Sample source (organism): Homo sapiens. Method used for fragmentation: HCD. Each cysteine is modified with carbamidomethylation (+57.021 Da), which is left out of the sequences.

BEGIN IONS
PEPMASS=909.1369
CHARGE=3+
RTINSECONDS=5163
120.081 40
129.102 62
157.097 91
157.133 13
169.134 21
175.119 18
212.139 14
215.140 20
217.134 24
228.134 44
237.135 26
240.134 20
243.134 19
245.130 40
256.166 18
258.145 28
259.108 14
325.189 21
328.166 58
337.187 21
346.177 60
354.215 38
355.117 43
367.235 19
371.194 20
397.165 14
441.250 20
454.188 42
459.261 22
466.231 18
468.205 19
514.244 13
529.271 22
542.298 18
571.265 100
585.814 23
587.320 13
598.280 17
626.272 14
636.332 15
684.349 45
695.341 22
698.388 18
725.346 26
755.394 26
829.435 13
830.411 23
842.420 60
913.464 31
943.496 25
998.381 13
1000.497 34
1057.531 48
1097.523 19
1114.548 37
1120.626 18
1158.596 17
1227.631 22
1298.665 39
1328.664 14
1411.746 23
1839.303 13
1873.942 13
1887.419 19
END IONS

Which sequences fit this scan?
- (carb)-LTPFTIQENLNLALNSASAIGCHVV, 0.99

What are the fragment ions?
120.081	immonium F
129.102	a1
157.097	b1
215.140	internal TI
217.134	internal PF-CO
228.134	internal NL
237.135	internal HV
240.134	b2-H2O
245.130	internal PF
258.145	b2
328.166	internal TPF-H2O
337.187	b3-H2O
346.177	internal TPF
354.215	y3
355.117	internal GCH
371.194	internal IQE
397.165	internal CHV
454.188	internal GCHV
459.261	internal PFTI
468.205	internal IGCH
514.244	y4
571.265	y5
587.320	internal PFTIQ
684.349	y6
698.388	b6-H2O
755.394	y7
842.420	y8
913.464	y9
1000.497	y10
1097.523	y11-NH3
1114.548	y11
1227.631	y12
1298.665	y13
1411.746	y14